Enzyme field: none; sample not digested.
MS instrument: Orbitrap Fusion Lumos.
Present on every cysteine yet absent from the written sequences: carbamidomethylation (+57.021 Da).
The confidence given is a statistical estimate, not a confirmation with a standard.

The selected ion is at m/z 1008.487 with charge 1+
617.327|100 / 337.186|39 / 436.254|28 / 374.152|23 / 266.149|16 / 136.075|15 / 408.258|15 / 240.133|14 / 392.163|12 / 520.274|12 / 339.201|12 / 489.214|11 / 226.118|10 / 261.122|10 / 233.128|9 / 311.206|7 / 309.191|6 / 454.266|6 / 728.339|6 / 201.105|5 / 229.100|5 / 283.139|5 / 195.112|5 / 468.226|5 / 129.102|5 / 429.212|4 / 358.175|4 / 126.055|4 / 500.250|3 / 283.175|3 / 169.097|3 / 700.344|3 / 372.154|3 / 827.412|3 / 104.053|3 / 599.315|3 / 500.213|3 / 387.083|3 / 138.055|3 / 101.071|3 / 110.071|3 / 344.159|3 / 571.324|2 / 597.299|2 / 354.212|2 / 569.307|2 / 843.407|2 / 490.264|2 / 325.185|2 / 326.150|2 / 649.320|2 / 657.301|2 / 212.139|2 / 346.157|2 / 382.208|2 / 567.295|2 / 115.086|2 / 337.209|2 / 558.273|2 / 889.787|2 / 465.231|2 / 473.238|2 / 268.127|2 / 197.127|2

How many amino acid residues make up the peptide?
A total of 9 residues.

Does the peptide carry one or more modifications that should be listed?
No modifications to list.

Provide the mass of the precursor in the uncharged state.
1007.480 Da, which is the difference m/z − 1.00728 multiplied by 1.

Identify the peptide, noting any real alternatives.
MPYPPAAVY
Certainty: 99%

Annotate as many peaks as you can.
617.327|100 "y6" / 337.186|39 "internal PPAA" / 436.254|28 "internal PPAAV" / 374.152|23 "none" / 266.149|16 "internal PPA" / 136.075|15 "Imm-Y" / 408.258|15 "none" / 240.133|14 "internal PAA" / 392.163|12 "b3" / 520.274|12 "y5" / 339.201|12 "internal PAAV" / 489.214|11 "b4" / 226.118|10 "none" / 261.122|10 "none" / 233.128|9 "none" / 311.206|7 "none" / 309.191|6 "none" / 454.266|6 "none" / 728.339|6 "b7" / 201.105|5 "a2" / 229.100|5 "b2" / 283.139|5 "none" / 195.112|5 "none" / 468.226|5 "none" / 129.102|5 "none" / 429.212|4 "internal YPPA" / 358.175|4 "internal PYP" / 126.055|4 "none" / 500.250|3 "none" / 283.175|3 "none" / 169.097|3 "none" / 700.344|3 "a7" / 372.154|3 "none" / 827.412|3 "b8" / 104.053|3 "Imm-M" / 599.315|3 "none" / 500.213|3 "none" / 387.083|3 "none" / 138.055|3 "none" / 101.071|3 "none" / 110.071|3 "none" / 344.159|3 "none" / 571.324|2 "none" / 597.299|2 "internal PYPPAA" / 354.212|2 "none" / 569.307|2 "none" / 843.407|2 "none" / 490.264|2 "none" / 325.185|2 "none" / 326.150|2 "none" / 649.320|2 "none" / 657.301|2 "b6" / 212.139|2 "none" / 346.157|2 "none" / 382.208|2 "none" / 567.295|2 "none" / 115.086|2 "none" / 337.209|2 "none" / 558.273|2 "none" / 889.787|2 "none" / 465.231|2 "none" / 473.238|2 "none" / 268.127|2 "none" / 197.127|2 "none"

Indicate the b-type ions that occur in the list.
b2, b3, b4, b6, b7 and b8.

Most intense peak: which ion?
m/z 617.327 = y6; the last 6 residues (PPAAVY), charge 1+.

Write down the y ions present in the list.
y5 and y6.

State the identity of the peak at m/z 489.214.
m/z 489.214: b4, the first 4 residues (MPYP), charge 1+.